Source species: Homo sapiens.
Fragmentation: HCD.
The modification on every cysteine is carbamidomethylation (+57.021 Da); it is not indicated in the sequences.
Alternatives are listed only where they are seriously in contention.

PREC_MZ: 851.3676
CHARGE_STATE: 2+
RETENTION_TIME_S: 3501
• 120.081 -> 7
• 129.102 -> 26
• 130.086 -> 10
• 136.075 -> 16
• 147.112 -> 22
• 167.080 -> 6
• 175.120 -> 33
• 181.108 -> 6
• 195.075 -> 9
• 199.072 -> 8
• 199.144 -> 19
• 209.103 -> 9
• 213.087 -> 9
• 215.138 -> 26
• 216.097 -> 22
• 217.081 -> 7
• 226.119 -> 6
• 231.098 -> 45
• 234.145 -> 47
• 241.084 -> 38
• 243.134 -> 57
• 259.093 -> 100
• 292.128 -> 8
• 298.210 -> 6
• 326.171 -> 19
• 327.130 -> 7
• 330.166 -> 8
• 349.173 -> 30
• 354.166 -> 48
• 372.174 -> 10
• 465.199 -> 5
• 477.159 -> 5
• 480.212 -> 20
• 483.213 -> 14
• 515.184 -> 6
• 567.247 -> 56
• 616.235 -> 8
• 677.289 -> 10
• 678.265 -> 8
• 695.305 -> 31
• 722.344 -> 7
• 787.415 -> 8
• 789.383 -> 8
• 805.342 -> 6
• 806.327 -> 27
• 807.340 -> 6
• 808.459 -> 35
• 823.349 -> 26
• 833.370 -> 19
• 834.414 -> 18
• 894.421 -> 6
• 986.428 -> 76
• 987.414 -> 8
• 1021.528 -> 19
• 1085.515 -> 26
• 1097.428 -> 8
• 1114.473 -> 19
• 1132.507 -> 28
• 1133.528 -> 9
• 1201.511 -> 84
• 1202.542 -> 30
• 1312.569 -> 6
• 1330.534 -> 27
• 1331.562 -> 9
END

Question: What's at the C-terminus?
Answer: K, lysine.

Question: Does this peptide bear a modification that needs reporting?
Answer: Negative.

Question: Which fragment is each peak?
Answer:
147.112 → y1+
234.145 → y2+
349.173 → y3+
480.212 → y4+
567.247 → y5+
695.305 → y6+
823.349 → y7+
986.428 → y8+
1114.473 → y9+
1201.511 → y10+
1330.534 → y11+
259.093 → b2+
372.174 → b3+
129.102 → y1-H2O+
130.086 → y1-NH3+
677.289 → y6-H2O+
678.265 → y6-NH3+
805.342 → y7-H2O+
806.327 → y7-NH3+
1312.569 → y11-H2O+
241.084 → b2-H2O+
354.166 → b3-H2O+
483.213 → b4-H2O+
231.098 → a2+
199.072 → internal-ES-H2O
215.138 → internal-EL-CO
216.097 → internal-SQ
217.081 → internal-ES
243.134 → internal-EL
292.128 → internal-QY
330.166 → internal-LES
136.075 → immonium Y

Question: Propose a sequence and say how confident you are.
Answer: EELESQYQQSMDSK (99%)